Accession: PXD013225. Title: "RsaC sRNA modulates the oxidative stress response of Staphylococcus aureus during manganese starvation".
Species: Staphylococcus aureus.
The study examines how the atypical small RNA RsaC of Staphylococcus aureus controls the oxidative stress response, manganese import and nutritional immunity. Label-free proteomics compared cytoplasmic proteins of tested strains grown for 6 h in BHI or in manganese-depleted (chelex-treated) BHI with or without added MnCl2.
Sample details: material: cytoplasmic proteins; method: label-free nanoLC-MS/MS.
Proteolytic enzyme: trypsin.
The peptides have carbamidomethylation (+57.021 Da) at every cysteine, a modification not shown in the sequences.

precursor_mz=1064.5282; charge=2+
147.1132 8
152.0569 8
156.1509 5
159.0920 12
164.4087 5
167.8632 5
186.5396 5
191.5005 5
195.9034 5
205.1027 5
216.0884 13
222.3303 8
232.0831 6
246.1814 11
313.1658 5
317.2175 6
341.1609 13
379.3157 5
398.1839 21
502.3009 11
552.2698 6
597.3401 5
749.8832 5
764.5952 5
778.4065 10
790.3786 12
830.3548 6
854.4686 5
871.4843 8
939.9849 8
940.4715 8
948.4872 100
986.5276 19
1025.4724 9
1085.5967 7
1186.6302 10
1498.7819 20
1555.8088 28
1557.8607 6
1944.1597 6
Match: TMPGWGPTNTVDQQINAAVK
Confidence: high, 99%
Modified residues: none
Chemical formula: C92H146N26O30S
Error: -0.0 ppm
Intensity explained: 66%
Backbone bonds with an ion: 10 of 19
Cleavage: one end was not made by the enzyme
Marked peaks: 147.1132 -> y1, 159.0920 -> imm W, 205.1027 -> a2, 246.1814 -> y2, 317.2175 -> y3, 341.1609 -> int(PGW), 398.1839 -> int(PGWG), 502.3009 -> y5, 778.4065 -> y15^2, 854.4686 -> y8-NH3, 939.9849 -> y18-NH3^2, 948.4872 -> y18^2, 986.5276 -> y9, 1085.5967 -> y10, 1186.6302 -> y11, 1498.7819 -> y14, 1555.8088 -> y15